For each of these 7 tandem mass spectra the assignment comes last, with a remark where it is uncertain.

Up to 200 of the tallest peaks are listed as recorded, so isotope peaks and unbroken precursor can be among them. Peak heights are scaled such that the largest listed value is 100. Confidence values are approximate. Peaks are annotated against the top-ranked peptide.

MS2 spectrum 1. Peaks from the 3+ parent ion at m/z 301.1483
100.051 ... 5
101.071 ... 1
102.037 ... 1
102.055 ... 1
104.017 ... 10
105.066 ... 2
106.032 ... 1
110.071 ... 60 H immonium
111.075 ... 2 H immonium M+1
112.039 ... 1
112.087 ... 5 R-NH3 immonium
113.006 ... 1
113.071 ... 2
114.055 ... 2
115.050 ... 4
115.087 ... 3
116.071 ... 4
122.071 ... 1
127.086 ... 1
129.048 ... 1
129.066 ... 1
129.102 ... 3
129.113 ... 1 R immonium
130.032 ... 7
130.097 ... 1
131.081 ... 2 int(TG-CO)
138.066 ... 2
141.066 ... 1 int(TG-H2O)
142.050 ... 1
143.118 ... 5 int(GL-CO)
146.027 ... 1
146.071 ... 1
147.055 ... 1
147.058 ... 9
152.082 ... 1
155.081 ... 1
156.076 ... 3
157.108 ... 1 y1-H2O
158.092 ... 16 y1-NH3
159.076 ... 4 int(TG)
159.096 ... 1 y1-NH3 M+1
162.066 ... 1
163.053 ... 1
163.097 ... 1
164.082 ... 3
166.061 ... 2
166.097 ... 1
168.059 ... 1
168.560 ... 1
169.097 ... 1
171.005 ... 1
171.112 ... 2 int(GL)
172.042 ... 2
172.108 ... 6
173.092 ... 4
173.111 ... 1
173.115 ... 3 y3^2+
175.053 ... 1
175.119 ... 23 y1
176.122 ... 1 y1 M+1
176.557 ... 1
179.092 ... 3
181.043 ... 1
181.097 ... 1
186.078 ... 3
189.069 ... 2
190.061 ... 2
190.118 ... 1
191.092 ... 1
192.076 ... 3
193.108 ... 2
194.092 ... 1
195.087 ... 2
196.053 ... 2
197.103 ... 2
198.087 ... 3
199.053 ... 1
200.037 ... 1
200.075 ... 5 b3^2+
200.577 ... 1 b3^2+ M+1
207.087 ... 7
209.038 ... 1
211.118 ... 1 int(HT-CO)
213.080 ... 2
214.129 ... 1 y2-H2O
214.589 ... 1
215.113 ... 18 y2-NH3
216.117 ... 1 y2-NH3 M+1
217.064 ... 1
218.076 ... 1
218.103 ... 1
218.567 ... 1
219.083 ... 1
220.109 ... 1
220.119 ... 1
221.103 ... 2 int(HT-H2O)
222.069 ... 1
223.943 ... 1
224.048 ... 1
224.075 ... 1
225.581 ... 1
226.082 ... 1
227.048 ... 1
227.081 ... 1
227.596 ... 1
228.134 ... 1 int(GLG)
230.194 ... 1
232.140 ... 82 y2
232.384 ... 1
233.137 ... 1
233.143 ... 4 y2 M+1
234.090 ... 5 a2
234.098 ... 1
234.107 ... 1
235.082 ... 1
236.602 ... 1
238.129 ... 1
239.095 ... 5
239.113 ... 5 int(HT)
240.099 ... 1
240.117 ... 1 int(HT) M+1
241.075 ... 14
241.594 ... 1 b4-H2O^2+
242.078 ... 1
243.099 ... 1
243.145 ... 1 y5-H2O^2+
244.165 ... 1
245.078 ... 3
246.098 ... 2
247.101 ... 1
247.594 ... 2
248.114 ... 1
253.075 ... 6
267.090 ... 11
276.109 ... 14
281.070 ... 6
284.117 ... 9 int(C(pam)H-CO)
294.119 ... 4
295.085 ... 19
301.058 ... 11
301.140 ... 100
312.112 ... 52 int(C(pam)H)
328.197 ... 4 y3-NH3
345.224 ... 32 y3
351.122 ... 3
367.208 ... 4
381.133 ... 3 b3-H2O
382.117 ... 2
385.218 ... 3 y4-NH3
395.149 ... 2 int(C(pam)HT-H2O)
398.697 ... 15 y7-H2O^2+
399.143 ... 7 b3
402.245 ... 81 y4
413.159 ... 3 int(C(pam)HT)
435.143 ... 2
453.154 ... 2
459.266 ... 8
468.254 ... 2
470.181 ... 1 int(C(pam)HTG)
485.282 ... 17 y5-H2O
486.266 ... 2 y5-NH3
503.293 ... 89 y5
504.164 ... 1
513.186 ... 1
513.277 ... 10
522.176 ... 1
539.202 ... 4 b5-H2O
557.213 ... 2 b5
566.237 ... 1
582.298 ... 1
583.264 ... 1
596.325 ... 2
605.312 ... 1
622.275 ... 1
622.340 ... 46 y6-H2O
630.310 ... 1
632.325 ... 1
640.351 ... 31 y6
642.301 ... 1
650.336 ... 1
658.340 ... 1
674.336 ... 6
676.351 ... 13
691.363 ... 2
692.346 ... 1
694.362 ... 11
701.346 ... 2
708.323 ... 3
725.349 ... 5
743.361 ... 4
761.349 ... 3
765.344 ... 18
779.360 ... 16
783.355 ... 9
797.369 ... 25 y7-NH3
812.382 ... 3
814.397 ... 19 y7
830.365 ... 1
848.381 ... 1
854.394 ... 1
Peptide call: SC(pam)HTGLGR
Estimated probability: 0.65
Runners-up: SC(pam)HTGIGR, 0.05

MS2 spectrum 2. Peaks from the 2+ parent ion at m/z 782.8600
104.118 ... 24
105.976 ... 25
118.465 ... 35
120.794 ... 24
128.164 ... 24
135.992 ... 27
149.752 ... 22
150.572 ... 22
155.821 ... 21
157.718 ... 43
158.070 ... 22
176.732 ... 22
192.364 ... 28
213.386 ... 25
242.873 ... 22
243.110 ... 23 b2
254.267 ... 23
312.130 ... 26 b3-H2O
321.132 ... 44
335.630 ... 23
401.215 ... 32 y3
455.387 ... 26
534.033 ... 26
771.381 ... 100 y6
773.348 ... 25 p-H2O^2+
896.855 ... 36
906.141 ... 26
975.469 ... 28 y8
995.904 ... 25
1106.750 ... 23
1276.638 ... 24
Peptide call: QNSC(cam)VGFPC(cam)IPER as its M+1 isotope
Estimated probability: 0.65

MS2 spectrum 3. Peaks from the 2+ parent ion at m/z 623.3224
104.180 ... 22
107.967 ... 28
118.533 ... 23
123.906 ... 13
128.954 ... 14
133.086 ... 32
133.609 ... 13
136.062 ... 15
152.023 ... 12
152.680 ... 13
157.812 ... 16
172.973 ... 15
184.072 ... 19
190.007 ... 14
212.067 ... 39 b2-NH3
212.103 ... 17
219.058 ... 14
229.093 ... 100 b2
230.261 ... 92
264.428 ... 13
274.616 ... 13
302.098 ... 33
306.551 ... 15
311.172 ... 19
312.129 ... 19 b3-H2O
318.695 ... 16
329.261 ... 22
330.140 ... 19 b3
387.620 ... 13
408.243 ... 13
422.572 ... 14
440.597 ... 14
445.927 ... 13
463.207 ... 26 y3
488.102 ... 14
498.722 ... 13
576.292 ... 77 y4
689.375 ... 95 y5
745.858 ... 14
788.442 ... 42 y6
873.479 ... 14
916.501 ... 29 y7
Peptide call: NNTQVLINC(cam)R(me)
Estimated probability: 0.90
Chemical formula: C50H88N18O17S; Protein: Small nuclear ribonucleoprotein Sm D2 (Snrpd2, P62317)

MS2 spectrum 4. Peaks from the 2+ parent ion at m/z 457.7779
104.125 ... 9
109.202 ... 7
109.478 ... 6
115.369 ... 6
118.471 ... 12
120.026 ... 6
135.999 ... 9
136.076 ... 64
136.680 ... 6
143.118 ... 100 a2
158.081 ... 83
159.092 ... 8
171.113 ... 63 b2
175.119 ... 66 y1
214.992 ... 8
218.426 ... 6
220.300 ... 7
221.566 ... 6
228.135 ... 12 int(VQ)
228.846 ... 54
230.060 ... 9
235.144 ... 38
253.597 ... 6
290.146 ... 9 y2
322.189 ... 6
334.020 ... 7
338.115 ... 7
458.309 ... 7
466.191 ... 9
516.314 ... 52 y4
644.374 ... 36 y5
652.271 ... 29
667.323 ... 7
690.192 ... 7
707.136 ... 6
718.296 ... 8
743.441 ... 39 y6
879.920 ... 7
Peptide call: AVVQLLDR as its M+1 isotope
Estimated probability: 0.99
Chemical formula: C40H72N12O12; Protein: Family with sequence similarity 55, member C (Nxpe3, B9EKK6)

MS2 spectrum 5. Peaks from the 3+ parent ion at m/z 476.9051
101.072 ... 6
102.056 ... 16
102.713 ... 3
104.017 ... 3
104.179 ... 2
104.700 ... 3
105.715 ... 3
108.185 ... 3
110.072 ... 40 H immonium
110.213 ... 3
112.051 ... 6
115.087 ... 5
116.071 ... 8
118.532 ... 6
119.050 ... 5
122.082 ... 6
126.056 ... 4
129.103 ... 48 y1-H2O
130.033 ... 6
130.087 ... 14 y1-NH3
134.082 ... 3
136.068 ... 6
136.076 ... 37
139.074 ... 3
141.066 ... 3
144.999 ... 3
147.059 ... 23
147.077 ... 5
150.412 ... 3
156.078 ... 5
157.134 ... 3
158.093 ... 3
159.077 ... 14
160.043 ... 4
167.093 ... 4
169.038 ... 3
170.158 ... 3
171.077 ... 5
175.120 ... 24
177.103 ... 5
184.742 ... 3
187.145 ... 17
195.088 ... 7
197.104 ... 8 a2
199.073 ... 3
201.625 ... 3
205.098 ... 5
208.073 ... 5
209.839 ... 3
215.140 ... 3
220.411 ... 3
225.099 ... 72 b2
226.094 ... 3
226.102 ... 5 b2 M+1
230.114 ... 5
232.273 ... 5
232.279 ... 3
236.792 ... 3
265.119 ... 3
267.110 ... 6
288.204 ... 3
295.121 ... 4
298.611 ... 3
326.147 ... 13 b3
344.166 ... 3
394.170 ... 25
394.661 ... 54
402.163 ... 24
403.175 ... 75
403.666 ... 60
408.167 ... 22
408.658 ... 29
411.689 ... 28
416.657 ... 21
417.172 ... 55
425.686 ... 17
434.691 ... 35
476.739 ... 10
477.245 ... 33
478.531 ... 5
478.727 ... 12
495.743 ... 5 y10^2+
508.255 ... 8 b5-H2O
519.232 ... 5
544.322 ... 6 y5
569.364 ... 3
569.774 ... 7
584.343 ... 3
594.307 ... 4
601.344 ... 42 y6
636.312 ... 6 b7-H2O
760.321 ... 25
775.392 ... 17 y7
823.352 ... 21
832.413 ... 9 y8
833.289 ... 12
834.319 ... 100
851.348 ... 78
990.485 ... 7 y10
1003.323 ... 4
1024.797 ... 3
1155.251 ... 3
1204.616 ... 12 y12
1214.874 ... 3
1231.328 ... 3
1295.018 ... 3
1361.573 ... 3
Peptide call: SHTLSAGC(pam)GGRPSK
Estimated probability: 0.90
Chemical formula: C57H97N21O20S; Protein: Insulin receptor substrate 2 (Irs2, P81122)

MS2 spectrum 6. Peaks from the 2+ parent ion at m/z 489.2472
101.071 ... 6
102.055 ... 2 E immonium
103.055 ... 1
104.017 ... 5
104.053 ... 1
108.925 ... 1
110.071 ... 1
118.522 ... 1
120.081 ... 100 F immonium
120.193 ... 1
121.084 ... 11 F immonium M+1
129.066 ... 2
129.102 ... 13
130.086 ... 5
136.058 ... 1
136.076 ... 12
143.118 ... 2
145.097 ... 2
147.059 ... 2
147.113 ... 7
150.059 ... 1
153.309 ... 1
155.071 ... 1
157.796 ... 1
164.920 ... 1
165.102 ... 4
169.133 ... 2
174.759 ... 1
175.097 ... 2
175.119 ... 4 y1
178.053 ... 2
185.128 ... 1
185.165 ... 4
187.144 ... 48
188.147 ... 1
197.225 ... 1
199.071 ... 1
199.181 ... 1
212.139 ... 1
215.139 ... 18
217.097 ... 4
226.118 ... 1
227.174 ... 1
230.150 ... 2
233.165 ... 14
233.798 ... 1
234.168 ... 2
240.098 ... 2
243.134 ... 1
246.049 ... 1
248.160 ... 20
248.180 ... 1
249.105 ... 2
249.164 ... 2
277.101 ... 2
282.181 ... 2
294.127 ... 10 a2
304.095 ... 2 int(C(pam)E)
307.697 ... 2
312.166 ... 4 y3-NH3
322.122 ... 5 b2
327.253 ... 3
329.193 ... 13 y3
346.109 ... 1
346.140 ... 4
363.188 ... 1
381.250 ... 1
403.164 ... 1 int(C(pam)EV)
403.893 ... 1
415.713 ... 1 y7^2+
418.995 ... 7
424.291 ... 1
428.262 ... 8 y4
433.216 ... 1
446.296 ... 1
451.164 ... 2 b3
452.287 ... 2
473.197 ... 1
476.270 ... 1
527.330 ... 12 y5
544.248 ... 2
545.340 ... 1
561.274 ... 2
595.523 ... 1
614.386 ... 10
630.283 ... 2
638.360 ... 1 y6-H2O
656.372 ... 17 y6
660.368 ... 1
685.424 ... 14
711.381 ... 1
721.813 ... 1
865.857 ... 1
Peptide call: FC(pam)EVVPGR
Estimated probability: 0.90
Chemical formula: C43H68N12O12S; Protein: Inositol-3-phosphate synthase 1 (Isyna1, Q9JHU9)

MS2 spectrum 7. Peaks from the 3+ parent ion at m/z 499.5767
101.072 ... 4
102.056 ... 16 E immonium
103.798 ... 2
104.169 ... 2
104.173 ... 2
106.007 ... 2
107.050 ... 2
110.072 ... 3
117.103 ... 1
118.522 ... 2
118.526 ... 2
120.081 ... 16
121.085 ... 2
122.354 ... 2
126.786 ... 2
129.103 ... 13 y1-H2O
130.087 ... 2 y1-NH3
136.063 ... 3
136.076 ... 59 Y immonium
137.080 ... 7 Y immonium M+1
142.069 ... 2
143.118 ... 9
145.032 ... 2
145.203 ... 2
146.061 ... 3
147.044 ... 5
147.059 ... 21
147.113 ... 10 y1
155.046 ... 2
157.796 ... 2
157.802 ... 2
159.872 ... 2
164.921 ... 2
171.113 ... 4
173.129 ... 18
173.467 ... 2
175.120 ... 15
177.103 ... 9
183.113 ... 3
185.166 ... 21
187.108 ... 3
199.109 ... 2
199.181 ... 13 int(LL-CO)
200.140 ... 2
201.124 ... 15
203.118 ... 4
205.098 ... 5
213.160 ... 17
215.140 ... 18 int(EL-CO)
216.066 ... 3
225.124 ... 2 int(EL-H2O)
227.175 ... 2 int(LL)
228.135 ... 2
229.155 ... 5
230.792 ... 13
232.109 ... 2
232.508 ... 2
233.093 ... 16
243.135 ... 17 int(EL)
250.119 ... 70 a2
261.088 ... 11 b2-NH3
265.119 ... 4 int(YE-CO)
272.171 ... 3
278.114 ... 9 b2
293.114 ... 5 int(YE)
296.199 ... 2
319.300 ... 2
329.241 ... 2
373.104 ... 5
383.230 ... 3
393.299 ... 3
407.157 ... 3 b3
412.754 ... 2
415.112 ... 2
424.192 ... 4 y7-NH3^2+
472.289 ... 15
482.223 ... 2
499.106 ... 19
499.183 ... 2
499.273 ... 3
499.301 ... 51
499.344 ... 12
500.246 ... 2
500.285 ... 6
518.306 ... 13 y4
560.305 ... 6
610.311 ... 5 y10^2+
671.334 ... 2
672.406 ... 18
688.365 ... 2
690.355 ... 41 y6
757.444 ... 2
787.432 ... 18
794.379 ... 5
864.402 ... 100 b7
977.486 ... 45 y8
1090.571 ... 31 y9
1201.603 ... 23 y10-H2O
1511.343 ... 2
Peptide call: NYELLC(pam)GDNTRK
Estimated probability: 0.75

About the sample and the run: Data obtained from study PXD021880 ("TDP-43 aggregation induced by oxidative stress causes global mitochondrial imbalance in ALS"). Organism of origin: Mus musculus. Cleaved with trypsin. Instrument for these spectra: Q Exactive HF. Charge deconvolution was applied to those fragments whose charge was readable.